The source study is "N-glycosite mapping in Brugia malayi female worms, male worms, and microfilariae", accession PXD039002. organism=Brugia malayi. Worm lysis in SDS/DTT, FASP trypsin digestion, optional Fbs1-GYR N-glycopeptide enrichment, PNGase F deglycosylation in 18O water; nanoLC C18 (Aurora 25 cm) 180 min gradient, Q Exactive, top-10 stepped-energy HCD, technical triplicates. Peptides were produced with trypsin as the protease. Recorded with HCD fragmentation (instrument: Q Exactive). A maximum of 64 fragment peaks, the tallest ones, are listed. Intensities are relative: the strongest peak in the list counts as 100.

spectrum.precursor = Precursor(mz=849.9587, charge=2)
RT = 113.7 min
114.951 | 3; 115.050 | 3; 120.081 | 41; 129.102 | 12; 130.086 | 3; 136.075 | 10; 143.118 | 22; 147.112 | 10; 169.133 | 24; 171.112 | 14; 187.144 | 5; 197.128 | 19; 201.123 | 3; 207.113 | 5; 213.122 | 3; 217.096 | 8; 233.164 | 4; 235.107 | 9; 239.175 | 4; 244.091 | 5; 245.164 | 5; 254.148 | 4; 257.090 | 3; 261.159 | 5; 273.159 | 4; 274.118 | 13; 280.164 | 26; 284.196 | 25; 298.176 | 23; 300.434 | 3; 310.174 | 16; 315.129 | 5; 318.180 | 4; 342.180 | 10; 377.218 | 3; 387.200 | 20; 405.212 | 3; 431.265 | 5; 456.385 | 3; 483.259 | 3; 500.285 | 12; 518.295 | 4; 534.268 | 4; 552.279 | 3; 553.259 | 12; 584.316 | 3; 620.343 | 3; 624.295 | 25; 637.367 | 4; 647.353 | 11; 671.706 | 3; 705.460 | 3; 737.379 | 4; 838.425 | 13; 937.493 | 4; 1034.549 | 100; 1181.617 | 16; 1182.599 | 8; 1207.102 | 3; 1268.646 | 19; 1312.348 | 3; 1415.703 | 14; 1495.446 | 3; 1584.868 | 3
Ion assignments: 147.11 is y(1) +K; 310.17 is y(2) +Y; 553.26 is y(5) +GGE; 624.30 is y(6) +A; 737.38 is y(7) +I; 838.43 is y(8) +T; 937.49 is y(9) +V; 1034.55 is y(10) +P; 1181.62 is y(11) +F; 1268.65 is y(12) +S; 1415.70 is y(13) +F; 171.11 is b(2) +GL; 284.20 is b(3) +I; 431.27 is b(4) +F; 518.30 is b(5) +S; 129.10 is y(1)-H2O; 130.09 is y(1)-NH3; 500.29 is b(5)-H2O; 647.35 is b(6)-H2O; 143.12 is a(2); 115.05 is internal GG; 169.13 is internal PV-CO; 197.13 is internal PV; 201.12 is internal VT; 207.11 is internal FS-CO; 217.10 is internal FS-H2O; 233.16 is internal IF-CO; 235.11 is internal FS; 244.09 is internal GGE; 261.16 is internal IF; 280.16 is internal PVT-H2O; 298.18 is internal PVT; 315.13 is internal AGGE; 120.08 is immonium F; 136.08 is immonium Y
Leading candidate: GLIFSFPVTIAGGEYK
ID confidence: very strong
Modified residues: none; Monoisotopic mass: 1697.9029 Da; Source protein: Malate dehydrogenase (bma-mdh-1, A0A0H5S0U1); Organism: Brugia malayi; Measured neutral mass: 1697.903 Da; Order not fixed by the main ion series: G1-L2, G12-E14